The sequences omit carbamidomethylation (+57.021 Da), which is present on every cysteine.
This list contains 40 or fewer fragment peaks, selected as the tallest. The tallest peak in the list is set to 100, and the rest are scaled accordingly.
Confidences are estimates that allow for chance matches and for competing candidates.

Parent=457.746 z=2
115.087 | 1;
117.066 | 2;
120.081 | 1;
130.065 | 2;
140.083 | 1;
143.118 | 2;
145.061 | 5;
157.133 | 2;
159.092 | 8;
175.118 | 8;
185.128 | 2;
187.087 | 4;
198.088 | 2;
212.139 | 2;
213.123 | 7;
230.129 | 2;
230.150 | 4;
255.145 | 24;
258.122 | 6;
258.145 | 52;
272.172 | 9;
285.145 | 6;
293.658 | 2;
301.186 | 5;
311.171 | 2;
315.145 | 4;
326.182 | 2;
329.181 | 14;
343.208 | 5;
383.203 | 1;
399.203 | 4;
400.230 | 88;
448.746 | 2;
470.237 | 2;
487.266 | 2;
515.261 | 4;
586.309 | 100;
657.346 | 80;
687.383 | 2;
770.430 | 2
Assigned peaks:
a2: 117.066
b2: 145.061
LA-28 internal: 157.133
Imm-W: 159.092
y1: 175.118
LA internal: 185.128
AW-28 internal: 230.129
a3: 230.150
y2-17: 255.145
AW internal: 258.122
b3: 258.145
y2: 272.172
y5-17^2+: 285.145
y5^2+: 293.658
a4: 301.186
b4-18: 311.171
AWG internal: 315.145
y3-17: 326.182
b4: 329.181
y3: 343.208
y4-17: 383.203
y4: 400.230
a5: 487.266
b5: 515.261
y5: 586.309
y6: 657.346
y7: 770.430
Peptide call: SGLAWGAPR
Match confidence: almost certain, 99%
Could also be: none
Calculated monoisotopic mass: 913.4770 Da; Explained intensity: 93%; Backbone bonds with an ion: 7 of 8; Protein match: LETM1 domain-containing protein 1 (LETMD1, Q6P1Q0); Protein positions: 33-41; Taxon: Homo sapiens

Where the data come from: Taxonomy: Homo sapiens. Proteins were proteolysed with trypsin. Fragmented using HCD.